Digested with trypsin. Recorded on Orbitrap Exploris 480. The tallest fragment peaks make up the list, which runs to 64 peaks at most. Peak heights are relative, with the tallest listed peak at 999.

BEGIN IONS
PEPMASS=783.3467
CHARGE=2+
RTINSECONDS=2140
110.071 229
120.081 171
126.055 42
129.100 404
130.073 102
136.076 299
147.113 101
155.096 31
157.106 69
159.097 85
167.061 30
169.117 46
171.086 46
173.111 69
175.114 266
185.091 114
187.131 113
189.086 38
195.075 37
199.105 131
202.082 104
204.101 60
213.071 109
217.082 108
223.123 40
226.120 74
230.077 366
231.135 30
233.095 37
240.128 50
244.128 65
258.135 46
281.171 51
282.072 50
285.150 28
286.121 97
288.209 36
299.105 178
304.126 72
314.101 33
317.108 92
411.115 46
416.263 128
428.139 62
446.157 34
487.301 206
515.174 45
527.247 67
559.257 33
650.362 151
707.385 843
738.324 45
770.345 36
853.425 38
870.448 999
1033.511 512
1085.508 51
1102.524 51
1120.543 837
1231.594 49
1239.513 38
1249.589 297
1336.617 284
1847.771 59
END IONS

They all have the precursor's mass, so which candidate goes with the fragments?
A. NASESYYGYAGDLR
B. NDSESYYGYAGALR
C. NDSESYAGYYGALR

Answer: B (NDSESYYGYAGALR).

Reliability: 99%
Annotated peaks:
- 136.076: imm. Y
- 189.086: internal SE-CO
- 202.082: a2
- 217.082: internal SE
- 230.077: b2
- 317.108: b3
- 416.263: y4
- 428.139: b4-H2O
- 446.157: b4
- 487.301: y5
- 515.174: b5-H2O
- 650.362: y6
- 707.385: y7
- 853.425: y8-NH3
- 870.448: y8
- 1033.511: y9
- 1102.524: y10-H2O
- 1120.543: y10
- 1249.589: y11
- 1336.617: y12